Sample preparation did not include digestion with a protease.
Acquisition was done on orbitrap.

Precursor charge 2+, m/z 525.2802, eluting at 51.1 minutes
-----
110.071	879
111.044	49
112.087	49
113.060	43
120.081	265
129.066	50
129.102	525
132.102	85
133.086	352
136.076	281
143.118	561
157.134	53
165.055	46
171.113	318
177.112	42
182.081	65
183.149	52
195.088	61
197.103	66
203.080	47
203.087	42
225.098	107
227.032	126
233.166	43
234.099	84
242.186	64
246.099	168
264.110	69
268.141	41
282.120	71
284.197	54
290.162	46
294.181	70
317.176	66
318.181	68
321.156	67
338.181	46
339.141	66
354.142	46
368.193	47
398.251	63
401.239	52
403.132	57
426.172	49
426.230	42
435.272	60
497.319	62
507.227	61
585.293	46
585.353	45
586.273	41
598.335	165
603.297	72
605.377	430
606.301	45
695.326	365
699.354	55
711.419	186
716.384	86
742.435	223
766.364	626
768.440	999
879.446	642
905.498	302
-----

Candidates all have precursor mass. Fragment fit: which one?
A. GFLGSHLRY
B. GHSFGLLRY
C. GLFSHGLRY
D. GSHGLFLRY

D; GSHGLFLRY. Matched b and y ion counts: 3 for A, 5 for B, 5 for C and 8 for D.

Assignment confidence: 99%
Peak assignments:
imm(H)	110.07
imm(R-NH3)	112.09
imm(F)	120.08
imm(Y)	136.08
y1	182.08
b3-H2O	264.11
b3	282.12
internal GLF	318.18
y2-NH3	321.16
y2	338.18
b4	339.14
b8-NH3^2	426.23
y4	598.34
y5	711.42
y6	768.44
y7	905.50